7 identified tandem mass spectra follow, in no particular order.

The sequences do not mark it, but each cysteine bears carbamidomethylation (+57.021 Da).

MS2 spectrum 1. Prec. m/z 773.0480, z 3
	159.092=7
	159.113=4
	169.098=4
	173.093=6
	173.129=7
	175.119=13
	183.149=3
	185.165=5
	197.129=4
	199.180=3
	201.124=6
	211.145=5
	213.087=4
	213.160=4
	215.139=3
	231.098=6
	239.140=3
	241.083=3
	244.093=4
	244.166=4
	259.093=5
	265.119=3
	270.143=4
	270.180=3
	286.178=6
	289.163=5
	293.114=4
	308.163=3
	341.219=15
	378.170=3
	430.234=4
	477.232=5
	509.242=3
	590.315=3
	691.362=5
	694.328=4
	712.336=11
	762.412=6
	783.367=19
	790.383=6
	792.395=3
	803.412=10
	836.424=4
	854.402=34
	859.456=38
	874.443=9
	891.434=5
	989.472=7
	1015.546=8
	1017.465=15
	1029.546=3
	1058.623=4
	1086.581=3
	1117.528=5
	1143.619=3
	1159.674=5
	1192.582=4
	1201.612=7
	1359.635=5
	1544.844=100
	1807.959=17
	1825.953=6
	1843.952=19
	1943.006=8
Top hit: HGDTSTLAAYVDAGVPATLTNDK
Confidence: confident
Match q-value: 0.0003
Ions assigned: y4 = 477.232, y5 = 590.315, y6 = 691.362, y7 = 762.412, y8 = 859.456, y8^2 = 430.234, y10 = 1015.546, y11 = 1086.581, y12 = 1201.612, y16^2 = 803.412, b7 = 712.336, b8 = 783.367, b9 = 854.402, b10 = 1017.465, b10^2 = 509.242, b14 = 1359.635, b7-18 = 694.328, a10 = 989.472, DAG internal = 244.093, TLA internal = 286.178, YVD internal = 378.170

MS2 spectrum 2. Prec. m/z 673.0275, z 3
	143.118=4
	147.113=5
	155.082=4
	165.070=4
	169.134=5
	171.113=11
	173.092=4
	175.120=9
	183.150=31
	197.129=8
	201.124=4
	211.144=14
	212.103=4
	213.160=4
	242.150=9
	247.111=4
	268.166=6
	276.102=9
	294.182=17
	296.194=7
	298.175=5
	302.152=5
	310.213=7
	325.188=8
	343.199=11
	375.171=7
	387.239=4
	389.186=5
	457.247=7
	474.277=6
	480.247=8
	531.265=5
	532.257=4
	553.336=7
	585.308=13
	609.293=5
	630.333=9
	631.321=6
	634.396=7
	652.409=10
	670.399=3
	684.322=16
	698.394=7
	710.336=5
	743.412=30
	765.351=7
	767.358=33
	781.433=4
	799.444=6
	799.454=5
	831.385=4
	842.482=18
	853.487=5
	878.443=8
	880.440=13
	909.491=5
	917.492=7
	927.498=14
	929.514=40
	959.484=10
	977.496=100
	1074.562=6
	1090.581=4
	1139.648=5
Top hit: LGATPIVM[+15.9949]QLPIGTEADFK
Confidence: confident
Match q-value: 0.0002
Ions assigned: y1 = 147.113, y2 = 294.182, y4 = 480.247, y5 = 609.293, y6 = 710.336, y7 = 767.358, y8 = 880.440, y9 = 977.496, y10 = 1090.581, b2 = 171.113, b3 = 242.150, b4 = 343.199, b6 = 553.336, b7 = 652.409, b8 = 799.444, b9 = 927.498, y9-18 = 959.484, b4-18 = 325.188, b7-18 = 634.396, b8-18 = 781.433, b9-18 = 909.491, a2 = 143.118, AT-18 internal = 155.082, AT internal = 173.092, PI-28 internal = 183.150, PI internal = 211.144, IV internal = 213.160, VM[+15.9949] internal = 247.111, PIG internal = 268.166, M[+15.9949]Q internal = 276.102, PIV internal = 310.213, VM[+15.9949]Q internal = 375.171, M[+15.9949]QL internal = 389.186, PIVM[+15.9949] internal = 457.247, PIVM[+15.9949]Q internal = 585.308, PIVM[+15.9949]QL internal = 698.394

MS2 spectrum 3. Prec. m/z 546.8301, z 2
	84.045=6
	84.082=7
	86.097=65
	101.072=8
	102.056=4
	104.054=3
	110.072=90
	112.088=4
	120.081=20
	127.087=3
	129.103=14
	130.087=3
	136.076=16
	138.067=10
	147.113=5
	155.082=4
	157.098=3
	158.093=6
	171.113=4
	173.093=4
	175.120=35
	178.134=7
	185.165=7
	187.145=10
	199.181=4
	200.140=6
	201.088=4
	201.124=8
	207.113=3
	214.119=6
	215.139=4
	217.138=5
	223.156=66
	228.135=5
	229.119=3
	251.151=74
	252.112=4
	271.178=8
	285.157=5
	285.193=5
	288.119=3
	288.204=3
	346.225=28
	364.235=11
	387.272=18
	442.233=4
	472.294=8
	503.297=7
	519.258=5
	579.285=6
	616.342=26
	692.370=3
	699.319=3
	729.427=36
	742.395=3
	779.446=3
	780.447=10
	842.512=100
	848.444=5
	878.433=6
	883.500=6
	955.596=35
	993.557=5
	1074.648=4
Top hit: HLLLGGDVLR
Confidence: confident
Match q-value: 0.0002
Ions assigned: y1 = 175.120, y2 = 288.204, y3 = 387.272, y6 = 616.342, y7 = 729.427, y8 = 842.512, y9 = 955.596, b2 = 251.151, b3 = 364.235, y1-17 = 158.093, y2-17 = 271.178, b3-18 = 346.225, a2 = 223.156, LG internal = 171.113, LGG internal = 228.135, imm L/I = 86.097, imm H = 110.072, imm R-17 = 112.088

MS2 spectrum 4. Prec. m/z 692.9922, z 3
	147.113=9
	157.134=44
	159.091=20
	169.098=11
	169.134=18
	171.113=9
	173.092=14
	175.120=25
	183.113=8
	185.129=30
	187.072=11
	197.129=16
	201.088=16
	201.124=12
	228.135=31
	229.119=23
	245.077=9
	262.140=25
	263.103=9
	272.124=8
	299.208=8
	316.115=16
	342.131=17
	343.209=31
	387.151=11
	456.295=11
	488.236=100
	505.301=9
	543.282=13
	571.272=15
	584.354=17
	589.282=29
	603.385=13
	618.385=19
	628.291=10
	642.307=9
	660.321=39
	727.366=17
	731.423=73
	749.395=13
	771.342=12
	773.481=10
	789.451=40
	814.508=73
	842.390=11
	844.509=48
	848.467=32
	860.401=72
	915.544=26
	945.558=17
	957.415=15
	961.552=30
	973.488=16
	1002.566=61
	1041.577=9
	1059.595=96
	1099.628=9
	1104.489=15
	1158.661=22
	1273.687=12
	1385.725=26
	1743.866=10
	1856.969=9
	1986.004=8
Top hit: AIADEAGVDDFLAEATPEDK
Confidence: confident
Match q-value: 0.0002
Ions assigned: y1 = 147.113, y2 = 262.140, y4 = 488.236, y5 = 589.282, y6 = 660.321, y8 = 860.401, y9 = 973.488, b2 = 185.129, b6 = 571.272, b7 = 628.291, b8 = 727.366, b9 = 842.390, b10 = 957.415, b11 = 1104.489, y6-18 = 642.307, a2 = 157.134, a6 = 543.282, AGV internal = 228.135, GVD internal = 272.124, ADE internal = 316.115, PED internal = 342.131, ADEA internal = 387.151

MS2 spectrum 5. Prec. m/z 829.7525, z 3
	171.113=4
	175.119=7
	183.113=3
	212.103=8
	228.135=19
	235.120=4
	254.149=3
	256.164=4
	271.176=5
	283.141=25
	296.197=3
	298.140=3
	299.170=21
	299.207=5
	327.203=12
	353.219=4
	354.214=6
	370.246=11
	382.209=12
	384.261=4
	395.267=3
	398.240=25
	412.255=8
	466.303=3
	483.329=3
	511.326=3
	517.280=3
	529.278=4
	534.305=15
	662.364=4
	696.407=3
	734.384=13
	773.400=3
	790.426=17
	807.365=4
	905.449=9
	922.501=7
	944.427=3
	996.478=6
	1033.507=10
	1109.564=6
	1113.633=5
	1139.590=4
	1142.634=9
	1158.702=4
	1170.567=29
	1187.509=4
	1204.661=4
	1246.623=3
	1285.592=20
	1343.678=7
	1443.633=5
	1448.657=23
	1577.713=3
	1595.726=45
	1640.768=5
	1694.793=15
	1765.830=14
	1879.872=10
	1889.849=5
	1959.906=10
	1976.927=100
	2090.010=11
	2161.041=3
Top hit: AGVVAIPNAVFYDHQDQGAPYVR
Confidence: confident
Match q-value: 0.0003
Ions assigned: y1 = 175.119, y4 = 534.305, y6 = 662.364, y7 = 790.426, y8 = 905.449, y9 = 1033.507, y10 = 1170.567, y11 = 1285.592, y12 = 1448.657, y13 = 1595.726, y14 = 1694.793, y15 = 1765.830, y16 = 1879.872, y17 = 1976.927, y18 = 2090.010, y19 = 2161.041, b3 = 228.135, b4 = 327.203, b5 = 398.240, b6 = 511.326, y4-17 = 517.280, y7-17 = 773.400, y13-18 = 1577.713, y17-17 = 1959.906, a4 = 299.207, a5 = 370.246, a6 = 483.329, VA internal = 171.113, PN internal = 212.103, GVV internal = 256.164, PNA internal = 283.141, PNAV internal = 382.209, PNAVF internal = 529.278

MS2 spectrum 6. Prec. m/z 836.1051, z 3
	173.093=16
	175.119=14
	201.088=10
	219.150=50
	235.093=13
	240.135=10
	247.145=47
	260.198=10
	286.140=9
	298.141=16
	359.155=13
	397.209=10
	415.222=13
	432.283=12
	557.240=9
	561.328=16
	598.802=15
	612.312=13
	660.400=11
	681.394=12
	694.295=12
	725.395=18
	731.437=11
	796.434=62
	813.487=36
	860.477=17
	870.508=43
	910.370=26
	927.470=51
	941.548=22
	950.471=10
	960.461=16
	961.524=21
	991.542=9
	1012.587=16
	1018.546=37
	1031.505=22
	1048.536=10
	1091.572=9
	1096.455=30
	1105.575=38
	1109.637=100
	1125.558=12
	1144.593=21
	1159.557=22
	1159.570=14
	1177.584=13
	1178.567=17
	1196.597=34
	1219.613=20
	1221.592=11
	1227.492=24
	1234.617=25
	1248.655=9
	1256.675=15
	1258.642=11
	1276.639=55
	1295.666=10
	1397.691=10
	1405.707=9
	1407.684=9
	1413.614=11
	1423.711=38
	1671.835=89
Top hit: AAKPDVVFYGGEYPAAGPLSQQLK
Confidence: probable
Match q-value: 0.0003
Ions assigned: y2 = 260.198, y7 = 813.487, y8 = 870.508, y9 = 941.548, y10 = 1012.587, y11 = 1109.637, b7 = 681.394, b9 = 991.542, b10 = 1048.536, b11 = 1105.575, b12 = 1234.617, b13 = 1397.691, PAA internal = 240.135

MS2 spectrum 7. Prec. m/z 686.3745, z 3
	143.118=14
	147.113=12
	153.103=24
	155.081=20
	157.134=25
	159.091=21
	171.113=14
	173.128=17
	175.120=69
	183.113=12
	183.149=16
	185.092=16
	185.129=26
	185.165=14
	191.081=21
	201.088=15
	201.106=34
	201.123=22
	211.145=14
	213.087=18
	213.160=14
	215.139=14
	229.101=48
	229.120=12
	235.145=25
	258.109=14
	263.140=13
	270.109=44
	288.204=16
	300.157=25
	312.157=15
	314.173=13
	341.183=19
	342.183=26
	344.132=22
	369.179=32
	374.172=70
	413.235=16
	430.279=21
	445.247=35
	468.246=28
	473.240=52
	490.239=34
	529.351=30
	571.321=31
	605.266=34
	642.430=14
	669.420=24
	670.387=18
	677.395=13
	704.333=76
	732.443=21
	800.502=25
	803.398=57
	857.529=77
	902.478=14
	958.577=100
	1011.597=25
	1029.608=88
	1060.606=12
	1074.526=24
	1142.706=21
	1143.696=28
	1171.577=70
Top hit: [-17.0265]-QVYVVDPMLATGGTLVAAIR
Confidence: confident
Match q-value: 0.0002
Ions assigned: y1 = 175.120, y2 = 288.204, y4 = 430.279, y5 = 529.351, y6 = 642.430, y8 = 800.502, y9 = 857.529, y10 = 958.577, y11 = 1029.608, b3 = 374.172, b4 = 473.240, y11-18 = 1011.597, a2 = 183.113, a4 = 445.247, VDP internal = 312.157, VVD internal = 314.173

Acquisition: Sample origin: Streptomyces rimosus subsp. rimosus. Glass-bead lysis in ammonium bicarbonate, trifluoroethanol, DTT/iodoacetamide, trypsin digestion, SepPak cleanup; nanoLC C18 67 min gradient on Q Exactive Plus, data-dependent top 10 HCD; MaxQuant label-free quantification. Protease for the digest: trypsin. Processing: isotope clusters collapsed and converted to charge 1; other peaks left as measured.